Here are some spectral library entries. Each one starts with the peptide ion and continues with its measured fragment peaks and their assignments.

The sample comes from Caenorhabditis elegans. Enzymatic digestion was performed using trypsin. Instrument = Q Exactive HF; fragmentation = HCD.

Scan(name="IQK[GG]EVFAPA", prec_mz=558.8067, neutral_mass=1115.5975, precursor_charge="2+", mz_array=[84.081, 86.097, 97.198, 120.081, 129.102, 131.118, 141.102, 169.097, 187.108, 219.112, 225.123, 233.165, 242.150, 243.134, 258.145, 260.161, 261.160, 300.166, 333.155, 342.177, 371.203, 372.188, 384.169, 428.225, 471.257, 484.288, 542.293, 600.316, 618.326, 630.355, 671.352, 689.361, 712.398, 777.424, 783.435, 800.395, 817.417, 859.465, 913.490, 930.503], intensity_array=[0.115, 0.198, 0.029, 0.076, 0.012, 0.022, 0.024, 0.029, 1.000, 0.012, 0.014, 0.037, 0.060, 0.021, 0.072, 0.027, 0.014, 0.026, 0.014, 0.017, 0.030, 0.020, 0.120, 0.029, 0.026, 0.013, 0.018, 0.011, 0.028, 0.022, 0.025, 0.093, 0.022, 0.016, 0.014, 0.014, 0.023, 0.015, 0.012, 0.065], label=["", "imm L/I", "", "imm F", "", "", "", "y2-H2O", "y2", "int FA", "b2-NH3", "", "b2", "", "y3", "", "", "", "", "", "int QK[GG]", "int K[GG]E", "", "", "int K[GG]EV", "b3", "", "", "int K[GG]EVF", "", "", "", "b5", "", "", "", "", "b6", "", "b7"])
Confidence: secure

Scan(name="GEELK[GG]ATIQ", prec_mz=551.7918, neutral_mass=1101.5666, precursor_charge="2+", mz_array=[84.045, 84.081, 86.097, 87.056, 89.060, 101.071, 102.055, 115.051, 120.081, 129.102, 130.050, 130.086, 133.086, 136.076, 141.066, 143.118, 147.077, 147.113, 159.077, 161.092, 166.086, 171.113, 187.071, 187.108, 203.103, 215.139, 260.161, 263.139, 272.124, 314.182, 316.114, 415.230, 432.246, 528.315, 671.336, 674.384, 743.440, 825.410, 842.443, 843.418], intensity_array=[0.154, 0.545, 0.646, 0.106, 0.062, 0.073, 0.197, 0.059, 0.194, 0.189, 0.406, 0.051, 0.060, 0.155, 0.134, 0.126, 1.000, 0.075, 0.278, 0.087, 0.122, 0.087, 0.437, 0.048, 0.058, 0.076, 0.190, 0.137, 0.054, 0.068, 0.210, 0.076, 0.062, 0.125, 0.062, 0.130, 0.083, 0.053, 0.062, 0.051], label=["imm E-H2O", "", "imm L/I", "", "", "imm Q", "imm E", "", "", "", "y1-NH3", "", "", "", "", "", "y1", "", "a2", "", "", "", "b2", "", "", "int TI", "y2", "", "", "int K[GG]A", "b3", "int K[GG]AT", "y4", "int LK[GG]AT", "b5", "y5", "", "b7-H2O", "", "b7"])
Confidence: secure

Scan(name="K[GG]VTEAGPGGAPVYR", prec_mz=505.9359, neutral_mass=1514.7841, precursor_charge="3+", mz_array=[110.072, 116.071, 127.087, 129.102, 136.076, 141.102, 155.082, 169.133, 173.092, 175.119, 185.165, 197.128, 205.097, 212.103, 213.159, 231.098, 255.145, 267.655, 283.140, 302.135, 314.219, 321.156, 338.182, 342.214, 408.722, 427.722, 437.253, 473.199, 517.277, 534.304, 572.305, 605.341, 643.344, 662.362, 672.368, 682.353, 700.363, 719.384, 816.436, 911.460], intensity_array=[0.043, 0.042, 0.083, 0.077, 0.118, 0.050, 0.138, 0.069, 0.073, 0.119, 0.050, 0.041, 0.040, 0.123, 0.042, 0.308, 0.079, 0.306, 0.119, 0.054, 0.052, 0.054, 0.107, 0.055, 0.392, 0.057, 0.081, 0.042, 0.064, 1.000, 0.079, 0.086, 0.053, 0.330, 0.080, 0.168, 0.345, 0.756, 0.120, 0.066], label=["", "", "int GP-CO", "", "imm Y", "", "int GP", "int PV-CO", "", "y1", "", "int PV", "", "int GPG", "", "int TE", "", "y4++", "int AGPG", "int TEA", "a2", "y2-NH3", "y2", "b2", "y8++", "b8++", "y3", "", "y4-NH3", "y4", "b4", "y5", "b5", "y6", "a6", "b6-H2O", "b6", "y7", "y8", "b9"])
Confidence: secure

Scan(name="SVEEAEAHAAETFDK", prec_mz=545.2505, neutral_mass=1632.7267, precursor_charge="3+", mz_array=[114.092, 120.081, 129.102, 147.113, 159.113, 183.113, 187.108, 200.139, 201.123, 213.160, 215.139, 228.134, 229.155, 231.097, 243.134, 251.150, 258.145, 259.092, 260.160, 262.140, 267.109, 286.140, 318.166, 341.218, 353.219, 369.177, 371.229, 397.171, 399.224, 415.181, 483.246, 500.272, 510.257, 528.266, 595.277, 710.336, 715.315, 724.320, 781.372, 918.433], intensity_array=[0.076, 0.095, 0.141, 0.109, 1.000, 0.100, 0.242, 0.156, 0.185, 0.090, 0.080, 0.214, 0.121, 0.084, 0.260, 0.099, 0.237, 0.075, 0.187, 0.086, 0.093, 0.314, 0.093, 0.082, 0.078, 0.115, 0.451, 0.135, 0.187, 0.118, 0.079, 0.216, 0.099, 0.199, 0.113, 0.074, 0.209, 0.243, 0.139, 0.097], label=["", "imm F", "y1-H2O", "y1", "a2", "", "b2", "", "", "", "", "", "", "", "", "", "", "", "", "y2", "", "", "", "", "", "", "", "", "", "", "", "", "y4", "", "y11++", "y6", "y13-H2O++", "y13++", "y7", "y8"])
Confidence: secure